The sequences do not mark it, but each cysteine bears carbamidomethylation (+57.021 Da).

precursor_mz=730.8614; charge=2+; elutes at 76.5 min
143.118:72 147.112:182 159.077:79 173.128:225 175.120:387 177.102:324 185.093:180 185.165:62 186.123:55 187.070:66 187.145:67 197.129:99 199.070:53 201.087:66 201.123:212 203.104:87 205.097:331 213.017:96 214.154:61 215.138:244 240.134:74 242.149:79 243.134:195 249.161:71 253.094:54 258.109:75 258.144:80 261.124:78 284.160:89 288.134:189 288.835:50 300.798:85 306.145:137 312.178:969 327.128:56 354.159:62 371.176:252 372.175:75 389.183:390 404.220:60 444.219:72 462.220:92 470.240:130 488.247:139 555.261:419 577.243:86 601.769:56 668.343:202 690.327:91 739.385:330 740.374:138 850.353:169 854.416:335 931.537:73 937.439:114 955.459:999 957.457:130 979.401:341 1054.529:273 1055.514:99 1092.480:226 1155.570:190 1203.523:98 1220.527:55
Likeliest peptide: GFTTVTDAIGADHR, probability 99%
PTMs: none
Calculated mass: 1459.7056 Da
Mass error: +1.8 ppm
Backbone bonds with an ion: 10 of 13
From protein: Dihydroorotate dehydrogenase (quinone), mitochondrial (Dhodh, Q63707)
Protein positions: 381-394
Protein's organism: Rattus norvegicus
Neutral mass: 1459.708 Da
Stretches of unproven order: G1-F2, G10-D12
Labelled peaks:
143.118 72 unknown
147.112 182 unknown
159.077 79 internal-DA-CO
173.128 225 internal-TV-CO
175.120 387 y1
177.102 324 a2
185.093 180 internal-TT-H2O
185.165 62 unknown
186.123 55 unknown
187.070 66 internal-DA
187.145 67 unknown
197.129 99 unknown
199.070 53 unknown
201.087 66 unknown
201.123 212 internal-TV
203.104 87 internal-TT
205.097 331 b2
213.017 96 unknown
214.154 61 unknown
215.138 244 unknown
240.134 74 unknown
242.149 79 internal-AIG
243.134 195 unknown
249.161 71 unknown
253.094 54 internal-DH
258.109 75 unknown
258.144 80 unknown
261.124 78 unknown
284.160 89 unknown
288.134 189 b3-H2O
288.835 50 unknown
300.798 85 unknown
306.145 137 b3
312.178 969 y2
327.128 56 unknown
354.159 62 unknown
371.176 252 unknown
372.175 75 unknown
389.183 390 b4-H2O
404.220 60 unknown
444.219 72 unknown
462.220 92 unknown
470.240 130 unknown
488.247 139 b5-H2O
555.261 419 y5
577.243 86 unknown
601.769 56 unknown
668.343 202 y6
690.327 91 unknown
739.385 330 y7
740.374 138 unknown
850.353 169 unknown
854.416 335 y8
931.537 73 unknown
937.439 114 y9-H2O
955.459 999 y9
957.457 130 unknown
979.401 341 unknown
1054.529 273 y10
1055.514 99 unknown
1092.480 226 unknown
1155.570 190 y11
1203.523 98 unknown
1220.527 55 unknown

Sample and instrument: Sampled organism(s): Rattus norvegicus. Conditions of this sample: strain: Sprague-Dawley; material: liver; treatment: disulfiram; dose: 100 mg/kg body weight; medium: standard diet; time: 12 weeks. enzyme=trypsin. Mass spectrometer Q Exactive, fragmentation HCD.